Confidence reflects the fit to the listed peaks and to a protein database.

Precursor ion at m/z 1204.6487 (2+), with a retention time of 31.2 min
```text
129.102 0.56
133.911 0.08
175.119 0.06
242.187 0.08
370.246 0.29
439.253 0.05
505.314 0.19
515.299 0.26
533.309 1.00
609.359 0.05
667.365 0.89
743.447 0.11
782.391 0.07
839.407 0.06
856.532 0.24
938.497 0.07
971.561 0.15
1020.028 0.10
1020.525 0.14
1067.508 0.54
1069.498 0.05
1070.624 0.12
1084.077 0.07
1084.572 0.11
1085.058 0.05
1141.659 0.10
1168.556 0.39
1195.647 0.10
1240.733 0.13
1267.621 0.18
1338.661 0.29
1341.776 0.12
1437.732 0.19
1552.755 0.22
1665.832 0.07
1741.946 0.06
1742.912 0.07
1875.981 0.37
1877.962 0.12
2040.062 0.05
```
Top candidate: AGIKYPLIDVAVTPMGN(+0.98)GAGHAVR
Conf.: 0.99
Modified residues: deamidation on N17; Chemical formula: C107H174N30O31S; Matched intensity: 87%; Observed mass: 2407.283 Da; Order taken from the database: A1-I3, P6-L7, P14-M15, G18-V23
Annotation: 533.309 is b5; 667.365 is y7; 1067.508 is y11; 1168.556 is y12; 1875.981 is y19; 370.246 is b4; 1338.661 is y14; 515.299 is b5-H2O; 856.532 is b8; 1552.755 is y16; 1437.732 is y15; 505.314 is a5; 1267.621 is y13; 971.561 is b9; 1020.525 is y20^2 13C; 1240.733 is b12; 1070.624 is b10; 1341.776 is b13; 1084.572 is y21^2 13C; 743.447 is b7; 1020.028 is y20^2; 1195.647 is parent-H2O^2; 1141.659 is b11; 242.187 is internal IK; 938.497 is y19^2; 1665.832 is y17; 1084.077 is y21^2; 782.391 is y8; 839.407 is y9; 175.119 is y1; 439.253 is internal PLID; 609.359 is internal PLIDVA

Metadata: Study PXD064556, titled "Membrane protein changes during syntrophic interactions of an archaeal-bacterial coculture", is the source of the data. Species in the dataset: Nitratidesulfovibrio vulgaris str. Hildenborough and Methanococcus maripaludis S2. Recorded for this sample: treatment: monoculture; material: whole cells; medium: CCMA medium, anaerobic, 37 °C; time: stationary phase. Enzyme used for proteolysis: trypsin. Spectra were recorded on Orbitrap Exploris 480 using HCD fragmentation.